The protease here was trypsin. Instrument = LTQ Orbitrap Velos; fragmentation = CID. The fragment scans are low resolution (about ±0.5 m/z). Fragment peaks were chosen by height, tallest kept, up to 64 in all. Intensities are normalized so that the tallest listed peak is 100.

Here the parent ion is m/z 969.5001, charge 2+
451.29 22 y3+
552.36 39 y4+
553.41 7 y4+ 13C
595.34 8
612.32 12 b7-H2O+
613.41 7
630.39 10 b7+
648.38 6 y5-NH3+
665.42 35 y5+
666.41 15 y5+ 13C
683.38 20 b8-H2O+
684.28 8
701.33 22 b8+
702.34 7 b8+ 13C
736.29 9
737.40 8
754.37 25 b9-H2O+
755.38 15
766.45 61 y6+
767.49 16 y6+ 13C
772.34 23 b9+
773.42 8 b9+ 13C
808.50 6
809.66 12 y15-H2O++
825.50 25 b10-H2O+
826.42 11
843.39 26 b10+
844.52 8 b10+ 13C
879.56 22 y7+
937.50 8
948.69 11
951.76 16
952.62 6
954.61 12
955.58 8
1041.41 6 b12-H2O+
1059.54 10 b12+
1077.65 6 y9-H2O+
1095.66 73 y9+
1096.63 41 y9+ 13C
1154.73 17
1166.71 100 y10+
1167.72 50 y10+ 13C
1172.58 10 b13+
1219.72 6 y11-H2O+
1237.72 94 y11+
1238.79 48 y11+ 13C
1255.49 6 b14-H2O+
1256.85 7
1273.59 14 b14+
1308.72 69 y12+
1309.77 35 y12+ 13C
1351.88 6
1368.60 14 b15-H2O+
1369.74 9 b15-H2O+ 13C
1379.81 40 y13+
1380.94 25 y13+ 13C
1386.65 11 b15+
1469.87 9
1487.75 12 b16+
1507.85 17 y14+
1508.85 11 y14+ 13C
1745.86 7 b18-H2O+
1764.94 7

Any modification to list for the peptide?
Nope.

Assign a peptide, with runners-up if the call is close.
SGGTQQAAAAESLTLTYIR
P(correct): 99%

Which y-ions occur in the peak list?
y3, y4, y5, y6, y7, y9, y10, y11, y12, y13 and y14.

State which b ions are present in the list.
b7, b8, b9, b10, b12, b13, b14, b15 and b16.

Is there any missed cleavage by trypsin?
There are none.